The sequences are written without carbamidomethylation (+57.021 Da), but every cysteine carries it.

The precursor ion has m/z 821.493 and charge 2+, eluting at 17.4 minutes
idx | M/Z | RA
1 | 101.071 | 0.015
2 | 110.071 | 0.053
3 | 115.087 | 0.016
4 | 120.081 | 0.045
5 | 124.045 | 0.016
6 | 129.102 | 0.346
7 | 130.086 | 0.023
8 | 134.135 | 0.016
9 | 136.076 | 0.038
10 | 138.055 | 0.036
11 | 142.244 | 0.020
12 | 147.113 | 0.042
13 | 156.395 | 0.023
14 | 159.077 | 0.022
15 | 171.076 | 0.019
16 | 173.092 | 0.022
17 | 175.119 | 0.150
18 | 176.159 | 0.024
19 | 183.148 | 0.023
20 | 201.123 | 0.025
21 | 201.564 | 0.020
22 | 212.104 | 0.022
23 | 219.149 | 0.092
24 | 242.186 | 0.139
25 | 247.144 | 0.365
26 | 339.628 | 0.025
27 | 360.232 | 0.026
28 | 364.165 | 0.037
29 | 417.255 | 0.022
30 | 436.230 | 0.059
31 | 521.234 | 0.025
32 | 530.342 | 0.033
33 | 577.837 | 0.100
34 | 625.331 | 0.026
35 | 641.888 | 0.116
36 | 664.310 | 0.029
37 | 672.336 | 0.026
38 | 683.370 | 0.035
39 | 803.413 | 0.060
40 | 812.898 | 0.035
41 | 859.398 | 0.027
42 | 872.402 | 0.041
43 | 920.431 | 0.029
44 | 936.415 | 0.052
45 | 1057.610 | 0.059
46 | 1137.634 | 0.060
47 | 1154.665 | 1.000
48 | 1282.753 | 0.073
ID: VFIKPGSGNIVINKR
Certainty: confident
Other possibilities: -
Elemental formula: C75H128N22O19; Monoisotopic mass: 1640.9726 Da; Intensity explained: 63%; Cleavages seen: 7 of 14; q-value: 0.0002; From protein: Small ribosomal subunit protein uS9 (rpsI, Q9KUF0); Precursor neutral mass: 1640.971 Da
Labelled peaks: immonium F = 120.08, y1 = 175.12, a2 = 219.15, int IK = 242.19, b2 = 247.14, b3 = 360.23, y3 = 417.26, y4 = 530.34, y11^2 = 577.84, y12^2 = 641.89, y10 = 1057.61, y11-NH3 = 1137.63, y11 = 1154.67, y12 = 1282.75

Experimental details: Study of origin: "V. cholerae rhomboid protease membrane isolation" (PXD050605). The sample comes from Vibrio cholerae O1 biovar El Tor str. N16961. Sample details: strain: N16961; material: membrane fraction; fraction: gel band 10. enzyme=trypsin. Instrument | Orbitrap Fusion Lumos.